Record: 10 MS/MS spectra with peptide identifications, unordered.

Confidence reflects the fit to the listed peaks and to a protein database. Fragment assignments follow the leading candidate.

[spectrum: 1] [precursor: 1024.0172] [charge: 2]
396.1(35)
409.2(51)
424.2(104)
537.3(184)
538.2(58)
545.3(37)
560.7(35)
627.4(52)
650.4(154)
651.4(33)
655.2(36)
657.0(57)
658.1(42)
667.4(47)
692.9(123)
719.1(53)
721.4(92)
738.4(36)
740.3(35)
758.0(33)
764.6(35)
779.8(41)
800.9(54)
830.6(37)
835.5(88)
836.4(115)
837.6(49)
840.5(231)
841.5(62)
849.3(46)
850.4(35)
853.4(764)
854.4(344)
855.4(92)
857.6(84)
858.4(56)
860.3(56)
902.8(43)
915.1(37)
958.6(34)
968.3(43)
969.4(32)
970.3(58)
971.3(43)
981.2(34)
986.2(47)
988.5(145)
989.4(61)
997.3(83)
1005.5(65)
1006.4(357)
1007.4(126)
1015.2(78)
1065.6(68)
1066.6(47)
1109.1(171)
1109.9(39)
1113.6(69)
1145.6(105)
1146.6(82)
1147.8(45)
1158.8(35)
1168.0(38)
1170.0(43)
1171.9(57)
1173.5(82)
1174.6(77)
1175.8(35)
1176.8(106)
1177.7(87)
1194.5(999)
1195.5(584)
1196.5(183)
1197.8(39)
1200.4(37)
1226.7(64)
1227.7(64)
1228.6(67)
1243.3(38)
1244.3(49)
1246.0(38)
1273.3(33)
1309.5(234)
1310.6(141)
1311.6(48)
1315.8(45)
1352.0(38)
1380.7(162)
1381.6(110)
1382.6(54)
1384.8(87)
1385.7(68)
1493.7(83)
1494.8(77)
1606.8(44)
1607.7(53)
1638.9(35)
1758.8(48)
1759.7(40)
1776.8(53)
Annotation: y(3) +HPR 409.2 | y(5) +AF 627.4 | y(8) +DPE 968.3 | y(10) +PE 1194.5 | y(11) +D 1309.5 | y(12) +A 1380.7 | y(13) +L 1493.7 | y(14) +L 1606.8 | b(6) 667.4 | b(15) 1638.9 | b(4)-NH3 424.2 | b(5)-NH3 537.3 | b(6)-NH3 650.4 | b(7)-NH3 721.4 | b(8)-H2O 835.5 | b(16)-NH3 1758.8 | y(7)-NH3 or b(8)-NH3 836.4 | y(7) or b(8) 853.4 | b(6)-NH3 iso1 651.4 | y(8) iso1 969.4 | y(10) iso1 1195.5 | y(11) iso1 1310.6 | y(12) iso1 1381.6 | y(13) iso1 1494.8 | y(14) iso1 1607.7 | b(16)-NH3 iso1 1759.7
Leading candidate: QNVVLLADPEDPEAFHPR
Posterior probability: 99%

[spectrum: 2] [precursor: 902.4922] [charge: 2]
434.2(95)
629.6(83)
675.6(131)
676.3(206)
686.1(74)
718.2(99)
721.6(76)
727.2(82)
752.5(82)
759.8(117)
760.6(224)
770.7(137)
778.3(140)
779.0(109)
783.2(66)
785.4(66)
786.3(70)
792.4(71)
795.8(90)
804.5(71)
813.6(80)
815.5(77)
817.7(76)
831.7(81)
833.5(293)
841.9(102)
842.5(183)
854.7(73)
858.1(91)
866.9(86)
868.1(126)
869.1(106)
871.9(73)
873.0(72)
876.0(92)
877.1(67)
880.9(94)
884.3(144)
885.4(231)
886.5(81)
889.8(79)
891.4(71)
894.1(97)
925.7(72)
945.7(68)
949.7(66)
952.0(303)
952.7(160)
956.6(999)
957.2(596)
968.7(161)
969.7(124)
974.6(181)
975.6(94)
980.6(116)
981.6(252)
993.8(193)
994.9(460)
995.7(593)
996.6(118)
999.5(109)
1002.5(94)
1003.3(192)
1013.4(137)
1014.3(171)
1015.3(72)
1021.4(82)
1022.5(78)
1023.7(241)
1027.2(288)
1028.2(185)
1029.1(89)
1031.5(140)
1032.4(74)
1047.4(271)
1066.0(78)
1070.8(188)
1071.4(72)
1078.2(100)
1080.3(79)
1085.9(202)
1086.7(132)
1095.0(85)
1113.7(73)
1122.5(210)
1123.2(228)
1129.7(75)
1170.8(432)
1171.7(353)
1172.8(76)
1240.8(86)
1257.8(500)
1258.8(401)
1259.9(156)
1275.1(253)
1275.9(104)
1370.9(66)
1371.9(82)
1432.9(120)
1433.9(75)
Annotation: y(6) 675.6 | y(7) +E 804.5 | y(9) +GL 974.6 | y(11) +PV 1170.8 | y(12) +S 1257.8 | y(12)^2 629.6 | y(13) +I 1370.9 | y(13)^2 686.1 | y(14)^2 +A 721.6 | b(4) 434.2 | b(11) 1129.7 | b(13) +RF 1432.9 | y(9) iso1 975.6 | y(11) iso1 1171.7 | y(12) iso1 1258.8 | b(13) iso1 1433.9
Leading candidate: TFNAISPVGLERFPAGK
Posterior probability: 99%

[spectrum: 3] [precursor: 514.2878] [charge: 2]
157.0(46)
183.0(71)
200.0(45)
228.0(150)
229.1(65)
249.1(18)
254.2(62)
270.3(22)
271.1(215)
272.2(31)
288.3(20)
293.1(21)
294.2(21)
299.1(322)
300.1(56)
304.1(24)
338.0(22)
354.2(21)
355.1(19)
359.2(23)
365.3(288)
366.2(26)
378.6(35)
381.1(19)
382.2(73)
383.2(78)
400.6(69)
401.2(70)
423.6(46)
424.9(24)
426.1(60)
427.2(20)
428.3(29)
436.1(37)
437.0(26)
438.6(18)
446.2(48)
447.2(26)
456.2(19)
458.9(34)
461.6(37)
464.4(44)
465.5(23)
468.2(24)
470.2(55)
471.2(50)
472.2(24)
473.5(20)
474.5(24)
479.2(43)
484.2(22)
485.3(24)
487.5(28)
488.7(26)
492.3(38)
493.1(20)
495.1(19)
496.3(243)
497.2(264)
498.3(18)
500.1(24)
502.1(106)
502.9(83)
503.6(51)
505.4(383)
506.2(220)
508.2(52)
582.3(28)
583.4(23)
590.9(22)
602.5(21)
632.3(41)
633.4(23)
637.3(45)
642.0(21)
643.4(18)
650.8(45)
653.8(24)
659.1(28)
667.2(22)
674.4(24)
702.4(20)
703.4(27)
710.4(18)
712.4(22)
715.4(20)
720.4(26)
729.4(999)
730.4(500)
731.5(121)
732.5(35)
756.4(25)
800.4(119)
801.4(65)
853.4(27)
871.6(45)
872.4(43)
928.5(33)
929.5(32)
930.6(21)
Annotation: y(2) +LR 288.3 | y(3) +A 359.2 | y(4) +S 446.2 | y(5) +W 632.3 | y(6) +P 729.4 | y(6)^2 365.3 | y(7) +A 800.4 | y(9) +GA 928.5 | b(3) +VGA 228.0 | b(4) +A 299.1 | b(6) +PW 582.3 | a(3) 200.0 | a(4) or y(2)-NH3 271.1 | prec-H2O^2 505.4 | y(6) iso1 730.4 | y(7) iso1 801.4
Leading candidate: VGAAPWSALR
Posterior probability: 99%

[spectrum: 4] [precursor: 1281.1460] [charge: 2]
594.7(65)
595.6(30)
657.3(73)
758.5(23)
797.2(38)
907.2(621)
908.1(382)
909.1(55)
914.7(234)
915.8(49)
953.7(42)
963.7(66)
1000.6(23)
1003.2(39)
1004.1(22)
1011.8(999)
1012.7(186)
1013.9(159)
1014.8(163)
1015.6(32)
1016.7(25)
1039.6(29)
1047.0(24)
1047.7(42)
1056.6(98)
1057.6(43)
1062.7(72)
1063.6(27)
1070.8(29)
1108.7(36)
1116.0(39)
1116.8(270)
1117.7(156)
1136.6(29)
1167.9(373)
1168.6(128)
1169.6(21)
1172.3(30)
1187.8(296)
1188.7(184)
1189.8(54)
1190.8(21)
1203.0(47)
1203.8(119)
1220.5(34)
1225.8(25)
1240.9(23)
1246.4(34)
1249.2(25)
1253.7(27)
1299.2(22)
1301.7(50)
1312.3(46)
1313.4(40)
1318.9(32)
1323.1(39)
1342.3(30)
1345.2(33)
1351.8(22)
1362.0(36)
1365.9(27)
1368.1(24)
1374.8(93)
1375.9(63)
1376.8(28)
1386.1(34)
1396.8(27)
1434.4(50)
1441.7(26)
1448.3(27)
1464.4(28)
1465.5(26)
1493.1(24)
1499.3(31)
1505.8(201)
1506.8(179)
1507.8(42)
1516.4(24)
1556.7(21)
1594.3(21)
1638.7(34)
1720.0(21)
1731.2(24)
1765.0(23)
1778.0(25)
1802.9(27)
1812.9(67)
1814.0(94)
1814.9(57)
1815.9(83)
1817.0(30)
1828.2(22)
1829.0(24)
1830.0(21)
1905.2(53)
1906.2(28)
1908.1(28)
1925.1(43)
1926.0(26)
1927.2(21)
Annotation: y(6) 657.3 | y(14) 1505.8 | y(17)^2 +PPQ 914.7 | y(18) +P 1925.1 | y(19)^2 +P 1011.8 | y(23)^2 1167.9 | b(12) 1056.6 | b(20) 1905.2 | b(12)-NH3 1039.6 | b(13)-NH3 1136.6 | b(12) iso1 1057.6 | y(14) iso1 1506.8 | b(20) iso1 1906.2 | y(18) iso1 1926.0
Leading candidate: GVAPGSAPPPPQPPQAQAQQPAADQR
Posterior probability: 90%

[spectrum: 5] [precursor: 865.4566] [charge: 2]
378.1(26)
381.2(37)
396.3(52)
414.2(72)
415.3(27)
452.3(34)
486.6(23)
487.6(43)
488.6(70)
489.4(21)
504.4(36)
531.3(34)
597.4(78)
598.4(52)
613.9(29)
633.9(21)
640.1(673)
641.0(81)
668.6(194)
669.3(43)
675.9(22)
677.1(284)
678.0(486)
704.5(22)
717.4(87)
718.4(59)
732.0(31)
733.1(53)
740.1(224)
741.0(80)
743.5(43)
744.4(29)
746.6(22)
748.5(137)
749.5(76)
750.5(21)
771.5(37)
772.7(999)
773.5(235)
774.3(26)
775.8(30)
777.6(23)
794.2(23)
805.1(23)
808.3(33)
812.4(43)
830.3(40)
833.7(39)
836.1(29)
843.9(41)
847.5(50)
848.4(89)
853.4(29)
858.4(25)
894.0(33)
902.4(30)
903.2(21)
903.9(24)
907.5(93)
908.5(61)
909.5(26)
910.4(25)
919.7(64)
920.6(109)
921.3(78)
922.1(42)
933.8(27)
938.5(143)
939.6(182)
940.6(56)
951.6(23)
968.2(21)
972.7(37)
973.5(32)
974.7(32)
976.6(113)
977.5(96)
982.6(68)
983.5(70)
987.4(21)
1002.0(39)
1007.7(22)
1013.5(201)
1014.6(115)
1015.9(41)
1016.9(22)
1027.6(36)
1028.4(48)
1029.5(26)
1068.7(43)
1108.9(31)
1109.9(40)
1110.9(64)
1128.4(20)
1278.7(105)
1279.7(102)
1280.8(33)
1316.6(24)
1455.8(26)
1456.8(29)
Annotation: y(8) 748.5 | y(11) +PPA 1013.5 | y(14) +PPA 1278.7 | y(14)^2 640.1 | y(17)^2 +PPA 772.7 | b(4) 381.2 | b(5) +A 452.3 | b(8) +PPA 717.4 | b(11) +PPA 982.6 | b(6)-H2O 531.3 | y(8) iso1 749.5 | y(11) iso1 1014.6 | y(14) iso1 1279.7
Leading candidate: DAPPAPPAPPAPPPPAGGR
Posterior probability: 90%

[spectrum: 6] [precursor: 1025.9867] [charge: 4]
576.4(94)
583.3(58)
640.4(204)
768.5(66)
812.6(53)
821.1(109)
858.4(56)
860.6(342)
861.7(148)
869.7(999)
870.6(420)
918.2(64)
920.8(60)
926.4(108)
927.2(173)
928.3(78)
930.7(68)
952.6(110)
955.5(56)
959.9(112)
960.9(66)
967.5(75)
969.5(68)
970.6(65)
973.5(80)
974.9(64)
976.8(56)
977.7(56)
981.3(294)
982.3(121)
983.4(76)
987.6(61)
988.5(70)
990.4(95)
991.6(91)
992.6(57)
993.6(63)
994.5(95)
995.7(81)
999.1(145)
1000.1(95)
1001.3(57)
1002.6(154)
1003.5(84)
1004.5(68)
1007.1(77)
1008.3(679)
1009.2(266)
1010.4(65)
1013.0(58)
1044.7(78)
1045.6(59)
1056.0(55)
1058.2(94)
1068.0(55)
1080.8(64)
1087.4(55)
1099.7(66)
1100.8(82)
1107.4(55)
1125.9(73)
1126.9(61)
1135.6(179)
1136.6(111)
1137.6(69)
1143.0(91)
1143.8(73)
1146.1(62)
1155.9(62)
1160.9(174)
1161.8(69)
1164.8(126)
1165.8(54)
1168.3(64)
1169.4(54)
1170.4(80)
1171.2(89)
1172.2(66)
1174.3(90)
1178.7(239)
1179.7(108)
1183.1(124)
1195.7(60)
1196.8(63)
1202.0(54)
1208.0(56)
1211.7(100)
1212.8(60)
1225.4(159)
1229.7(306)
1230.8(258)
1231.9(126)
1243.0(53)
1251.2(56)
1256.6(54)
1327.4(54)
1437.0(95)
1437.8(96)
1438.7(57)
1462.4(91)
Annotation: y(4) 583.3 | y(5) +G 640.4 | y(6) +Q 768.5 | y(14)^2 821.1 | y(17)^2 +YNP 1008.3 | y(24)^2 1437.0 | b(5) 576.4 | b(12) 1229.7 | b(18)^2 994.5 | b(12)-H2O 1211.7 | y(7) or y(15)^2 869.7 | b(12)-H2O iso1 1212.8 | b(12) iso1 1230.8
Leading candidate: SLVLYPSPADSVPIC(cam)C(cam)DLVYNPPPPADFFTQGTFC(cam)R
Posterior probability: 90%

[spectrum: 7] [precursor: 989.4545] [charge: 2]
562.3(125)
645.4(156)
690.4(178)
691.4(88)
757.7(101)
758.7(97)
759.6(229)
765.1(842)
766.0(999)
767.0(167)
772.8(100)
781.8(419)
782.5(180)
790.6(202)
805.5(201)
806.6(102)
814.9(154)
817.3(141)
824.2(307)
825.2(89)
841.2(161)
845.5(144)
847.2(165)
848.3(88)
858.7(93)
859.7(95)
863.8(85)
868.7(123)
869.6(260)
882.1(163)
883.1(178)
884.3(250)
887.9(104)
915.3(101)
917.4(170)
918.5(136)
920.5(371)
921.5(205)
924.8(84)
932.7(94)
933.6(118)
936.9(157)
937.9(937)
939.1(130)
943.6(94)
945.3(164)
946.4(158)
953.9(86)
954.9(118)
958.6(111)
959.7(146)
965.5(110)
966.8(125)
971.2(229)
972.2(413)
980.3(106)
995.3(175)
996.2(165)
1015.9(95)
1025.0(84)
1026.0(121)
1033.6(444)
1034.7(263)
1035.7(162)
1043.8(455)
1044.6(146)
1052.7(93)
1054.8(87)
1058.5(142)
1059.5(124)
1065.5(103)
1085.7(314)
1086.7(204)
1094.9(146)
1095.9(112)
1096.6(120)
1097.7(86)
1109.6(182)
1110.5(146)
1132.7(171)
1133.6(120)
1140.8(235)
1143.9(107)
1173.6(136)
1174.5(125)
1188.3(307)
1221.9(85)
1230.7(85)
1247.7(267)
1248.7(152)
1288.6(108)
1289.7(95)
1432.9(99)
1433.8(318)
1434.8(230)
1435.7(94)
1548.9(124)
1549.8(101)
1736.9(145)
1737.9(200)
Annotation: y(6) 562.3 | y(8) +GA 690.4 | y(9) +D 805.5 | y(10) +D 920.5 | y(11) +L 1033.6 | y(12) +V 1132.7 | y(13) +D 1247.7 | y(15) +GE 1433.8 | y(16) +D 1548.9 | y(18) +GM 1736.9 | b(10) 1058.5 | b(11) +D 1173.6 | b(12) +D 1288.6 | y(13)-NH3 1230.7 | y(16)-H2O^2 766.0 | y(8) iso1 691.4 | y(9) iso1 806.6 | y(10) iso1 921.5 | y(11) iso1 1034.7 | y(12) iso1 1133.6 | b(11) iso1 1174.5 | y(13) iso1 1248.7 | b(12) iso1 1289.7 | y(15) iso1 1434.8 | y(16) iso1 1549.8
Leading candidate: IQGMDGEDVLDDGATGGSLK
Posterior probability: 99%

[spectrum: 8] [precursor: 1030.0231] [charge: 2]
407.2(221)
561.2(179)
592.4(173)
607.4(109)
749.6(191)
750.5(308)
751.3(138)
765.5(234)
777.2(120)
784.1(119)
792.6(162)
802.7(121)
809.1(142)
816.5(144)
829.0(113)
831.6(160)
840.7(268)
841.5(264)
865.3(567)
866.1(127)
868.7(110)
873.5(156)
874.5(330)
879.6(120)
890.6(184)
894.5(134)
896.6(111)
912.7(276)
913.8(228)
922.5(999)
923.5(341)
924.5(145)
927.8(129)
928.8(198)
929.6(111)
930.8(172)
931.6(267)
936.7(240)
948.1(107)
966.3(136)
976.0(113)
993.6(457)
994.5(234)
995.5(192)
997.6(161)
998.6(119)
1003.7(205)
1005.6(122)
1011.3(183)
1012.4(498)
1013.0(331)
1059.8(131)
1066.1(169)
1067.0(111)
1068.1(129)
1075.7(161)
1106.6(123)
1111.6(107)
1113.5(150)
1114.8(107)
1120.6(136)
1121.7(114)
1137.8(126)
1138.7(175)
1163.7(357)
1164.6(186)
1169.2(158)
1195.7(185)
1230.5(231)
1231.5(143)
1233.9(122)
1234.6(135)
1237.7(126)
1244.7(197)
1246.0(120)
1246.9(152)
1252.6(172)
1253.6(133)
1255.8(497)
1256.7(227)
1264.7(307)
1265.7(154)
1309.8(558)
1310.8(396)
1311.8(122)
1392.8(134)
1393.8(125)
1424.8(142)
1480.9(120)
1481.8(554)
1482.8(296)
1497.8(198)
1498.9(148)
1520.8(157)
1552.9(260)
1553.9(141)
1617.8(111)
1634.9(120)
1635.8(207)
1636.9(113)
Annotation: y(6) 592.4 | y(8) +SA 750.5 | y(10) +GD 922.5 | y(11) +A 993.6 | y(12) +L 1106.6 | y(13) +G 1163.7 | y(14) +T 1264.7 | y(15) +Q 1392.8 | y(17) +GA 1520.8 | y(18) +N 1634.9 | y(19)^2 +L 874.5 | b(9) 896.6 | b(12) +GLA 1137.8 | b(14) +GD 1309.8 | y(18)-NH3 1617.8 | b(9)-NH3 879.6 | a(9) 868.7 | y(8) iso1 751.3 | y(10) iso1 923.5 | y(11) iso1 994.5 | y(13) iso1 1164.6 | y(14) iso1 1265.7 | b(14) iso1 1310.8 | y(15) iso1 1393.8
Leading candidate: VVLLNGAQTGLAGDSASGGDTR
Posterior probability: 99%

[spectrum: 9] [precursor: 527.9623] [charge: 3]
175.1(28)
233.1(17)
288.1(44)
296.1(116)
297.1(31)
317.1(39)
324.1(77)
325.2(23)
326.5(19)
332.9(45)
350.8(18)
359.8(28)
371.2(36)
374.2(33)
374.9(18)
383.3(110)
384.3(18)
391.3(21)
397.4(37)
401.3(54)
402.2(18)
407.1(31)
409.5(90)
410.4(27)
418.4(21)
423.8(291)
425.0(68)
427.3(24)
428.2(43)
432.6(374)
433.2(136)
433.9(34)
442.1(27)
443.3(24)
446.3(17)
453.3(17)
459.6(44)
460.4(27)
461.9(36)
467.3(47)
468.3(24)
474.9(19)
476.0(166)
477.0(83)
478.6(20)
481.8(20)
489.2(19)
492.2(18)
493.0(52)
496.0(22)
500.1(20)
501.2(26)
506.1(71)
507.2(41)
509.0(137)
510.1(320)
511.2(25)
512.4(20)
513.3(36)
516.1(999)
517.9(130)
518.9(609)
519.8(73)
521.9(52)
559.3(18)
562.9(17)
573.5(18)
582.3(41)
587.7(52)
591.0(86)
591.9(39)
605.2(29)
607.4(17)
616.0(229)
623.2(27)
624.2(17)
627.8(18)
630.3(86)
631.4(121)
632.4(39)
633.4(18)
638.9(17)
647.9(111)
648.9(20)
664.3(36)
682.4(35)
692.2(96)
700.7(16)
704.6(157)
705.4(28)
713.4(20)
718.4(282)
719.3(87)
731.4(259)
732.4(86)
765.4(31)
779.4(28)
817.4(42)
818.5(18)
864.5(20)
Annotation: y(1) +R 175.1 | y(2) +L 288.1 | y(3) +I 401.3 | y(5) +TE 631.4 | y(6) +S 718.4 | y(7) +V 817.4 | y(7)^2 409.5 | b(8) 664.3 | b(9) +T 765.4 | b(10) +V 864.5 | b(10)^2 432.6 | b(14)^2 647.9 | b(10)-H2O^2 423.8 | b(12)-H2O^2 517.9 | b(9)^2 or y(3)-H2O 383.3 | b(15)^2 or y(15)-H2O^2 704.6 | y(3) iso1 402.2 | y(5) iso1 632.4 | y(6) iso1 719.3 | y(7) iso1 818.5
Leading candidate: RPGGPGAATVSTEILR
Posterior probability: 99%

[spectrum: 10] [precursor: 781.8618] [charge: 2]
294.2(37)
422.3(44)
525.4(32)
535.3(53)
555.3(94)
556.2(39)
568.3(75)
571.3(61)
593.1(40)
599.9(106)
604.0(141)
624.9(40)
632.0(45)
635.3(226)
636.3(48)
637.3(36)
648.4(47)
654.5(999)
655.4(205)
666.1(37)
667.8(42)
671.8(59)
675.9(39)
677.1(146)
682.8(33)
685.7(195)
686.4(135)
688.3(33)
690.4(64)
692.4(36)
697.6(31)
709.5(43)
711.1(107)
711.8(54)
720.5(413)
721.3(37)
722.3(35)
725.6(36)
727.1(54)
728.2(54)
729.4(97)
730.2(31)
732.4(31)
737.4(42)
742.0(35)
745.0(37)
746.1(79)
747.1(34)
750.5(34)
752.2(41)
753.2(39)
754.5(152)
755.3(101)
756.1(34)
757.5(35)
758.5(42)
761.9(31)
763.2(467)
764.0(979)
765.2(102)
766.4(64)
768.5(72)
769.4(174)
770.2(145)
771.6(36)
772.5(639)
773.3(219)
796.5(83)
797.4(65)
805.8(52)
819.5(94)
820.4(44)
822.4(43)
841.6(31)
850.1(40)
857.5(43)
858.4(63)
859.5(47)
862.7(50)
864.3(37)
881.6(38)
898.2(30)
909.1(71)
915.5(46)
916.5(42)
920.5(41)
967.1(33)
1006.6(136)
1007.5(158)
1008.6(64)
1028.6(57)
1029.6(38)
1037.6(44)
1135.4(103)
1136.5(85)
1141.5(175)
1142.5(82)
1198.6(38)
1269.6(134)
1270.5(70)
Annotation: y(3) +TSS 294.2 | y(5) +GA 422.3 | y(6) +L 535.3 | y(7) +L 648.4 | y(10) +PYE 1037.6 | b(7) 915.5 | b(8) +L 1028.6 | b(9) +L 1141.5 | b(10) +G 1198.6 | b(10)^2 599.9 | b(11) +A 1269.6 | b(11)^2 635.3 | b(13)^2 +TS 729.4 | b(6)-NH3 769.4 | b(13)-H2O^2 720.5 | prec-H2O^2 772.5 | b(8) iso1 1029.6 | b(9) iso1 1142.5 | b(11) iso1 1270.5
Leading candidate: HMEQPYELLGATSS
Posterior probability: 99%

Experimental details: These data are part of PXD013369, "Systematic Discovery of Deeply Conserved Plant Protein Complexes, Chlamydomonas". Source organism: Chlamydomonas reinhardtii. The protein sample was treated with trypsin for digestion. Fragment m/z values are accurate only to about 0.5.